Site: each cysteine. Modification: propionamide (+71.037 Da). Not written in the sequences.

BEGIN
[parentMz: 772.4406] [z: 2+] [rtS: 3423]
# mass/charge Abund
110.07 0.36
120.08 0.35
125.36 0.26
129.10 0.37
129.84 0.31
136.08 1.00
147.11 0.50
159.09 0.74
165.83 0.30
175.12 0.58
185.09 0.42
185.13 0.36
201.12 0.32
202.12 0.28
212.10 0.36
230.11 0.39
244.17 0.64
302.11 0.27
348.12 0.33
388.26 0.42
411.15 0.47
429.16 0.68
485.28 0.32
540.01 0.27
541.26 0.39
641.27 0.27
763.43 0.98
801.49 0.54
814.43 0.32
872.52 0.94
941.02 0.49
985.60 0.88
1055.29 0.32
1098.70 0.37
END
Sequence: QTSEILAAQTLLQK (confidence 99%)
Molecular formula: C67H118N18O23
Calculated mass: 1542.8617 Da
Precursor error: +3.2 ppm
Matched intensity: 49%
Backbone bonds with an ion: 8 of 13
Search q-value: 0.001
Source protein: Uveal autoantigen with coiled-coil domains and ankyrin repeats protein (UACA, Q8HYY4)
Protein's organism: Bos taurus
Order taken from the database: Q1-T2, S3-E4, Q9-L11, L12-Q13
Peaks accounted for:
  129.10 y1-H2O
  147.11 y1
  185.13 internal LA
  202.12 a2
  212.10 b2-H2O
  230.11 b2
  388.26 y3
  429.16 b4-NH3
  541.26 b5-H2O
  763.43 precursor-H2O 2+
  801.49 y7
  814.43 b8
  872.52 y8
  985.60 y9
  1098.70 y10

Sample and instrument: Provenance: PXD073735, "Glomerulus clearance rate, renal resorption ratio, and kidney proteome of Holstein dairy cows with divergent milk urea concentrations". Sample species: Bos taurus. Sample details: strain: German Holstein; material: kidney cortex and medulla; medium: total mixed ration, 15% crude protein. Protein cleavage by trypsin. Measurements were performed with Q Exactive HF as the instrument.